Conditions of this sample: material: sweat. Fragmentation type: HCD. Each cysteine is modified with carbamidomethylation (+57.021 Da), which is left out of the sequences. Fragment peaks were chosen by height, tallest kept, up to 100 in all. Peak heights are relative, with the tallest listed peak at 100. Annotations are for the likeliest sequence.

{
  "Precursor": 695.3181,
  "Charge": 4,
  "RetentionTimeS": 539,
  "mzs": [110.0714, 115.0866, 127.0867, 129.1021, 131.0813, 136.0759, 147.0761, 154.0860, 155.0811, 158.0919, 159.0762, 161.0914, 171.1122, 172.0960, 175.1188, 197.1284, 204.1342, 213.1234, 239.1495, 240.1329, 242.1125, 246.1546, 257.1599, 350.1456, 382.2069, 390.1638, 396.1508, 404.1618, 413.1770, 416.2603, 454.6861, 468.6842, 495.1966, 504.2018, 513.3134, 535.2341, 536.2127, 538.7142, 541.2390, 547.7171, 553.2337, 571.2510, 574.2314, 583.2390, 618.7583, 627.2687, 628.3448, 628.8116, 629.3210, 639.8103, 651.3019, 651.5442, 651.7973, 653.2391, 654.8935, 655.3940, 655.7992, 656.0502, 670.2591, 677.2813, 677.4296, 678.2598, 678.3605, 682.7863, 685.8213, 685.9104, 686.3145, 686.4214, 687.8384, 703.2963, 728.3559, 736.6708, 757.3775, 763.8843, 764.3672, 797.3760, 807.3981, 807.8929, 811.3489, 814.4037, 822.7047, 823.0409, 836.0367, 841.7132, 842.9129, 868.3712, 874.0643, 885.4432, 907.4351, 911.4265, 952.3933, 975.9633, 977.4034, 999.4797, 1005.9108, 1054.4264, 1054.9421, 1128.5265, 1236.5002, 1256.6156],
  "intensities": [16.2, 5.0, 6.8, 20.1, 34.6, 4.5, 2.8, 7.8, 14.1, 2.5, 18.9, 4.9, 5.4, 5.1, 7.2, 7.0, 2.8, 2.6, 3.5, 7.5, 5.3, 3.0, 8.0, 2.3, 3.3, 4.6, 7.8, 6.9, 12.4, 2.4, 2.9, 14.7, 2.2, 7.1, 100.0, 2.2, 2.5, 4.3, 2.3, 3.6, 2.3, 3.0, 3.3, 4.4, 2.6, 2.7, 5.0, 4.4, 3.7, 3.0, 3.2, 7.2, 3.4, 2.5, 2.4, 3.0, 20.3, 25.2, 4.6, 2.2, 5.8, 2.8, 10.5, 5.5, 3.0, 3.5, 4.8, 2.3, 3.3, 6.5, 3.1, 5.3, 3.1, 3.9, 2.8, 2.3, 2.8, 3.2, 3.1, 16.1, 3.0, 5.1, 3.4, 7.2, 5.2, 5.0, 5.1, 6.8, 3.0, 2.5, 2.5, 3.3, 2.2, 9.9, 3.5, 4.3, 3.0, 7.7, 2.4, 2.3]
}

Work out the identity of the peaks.
- 175.1188: y1
- 246.1546: y2
- 416.2603: y4
- 513.3134: y5
- 257.1599: y5++
- 628.3448: y6
- 757.3775: y7
- 814.4037: y8
- 885.4432: y9
- 999.4797: y10
- 1128.5265: y11
- 1256.6156: y12
- 628.8116: y12++
- 728.3559: y14++
- 763.8843: y15++
- 807.3981: y16++
- 842.9129: y17++
- 907.4351: y18++
- 975.9633: y19++
- 736.6708: y21+++
- 822.7047: y24+++
- 841.7132: y25+++
- 874.0643: y26+++
- 655.7992: y26++++
- 159.0762: b2
- 571.2510: b7
- 547.7171: b11++
- 583.2390: b12++
- 158.0919: y1-NH3
- 797.3760: y8-NH3
- 553.2337: b7-H2O
- 538.7142: b11-H2O++
- 574.2314: b12-H2O++
- 131.0813: a2
- 127.0867: int. PG-CO
- 155.0811: int. PG
- 171.1122: int. GL
- 242.1125: int. PGS
- 413.1770: int. PGSGN
- 110.0714: imm. H
- 656.0502: y26++++ isotope
- 807.8929: y16++ isotope
- 823.0409: y24+++ isotope

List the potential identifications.
SAPGSGNPCHEASAAQKENAGEDPGLAR
Probability correct: 99%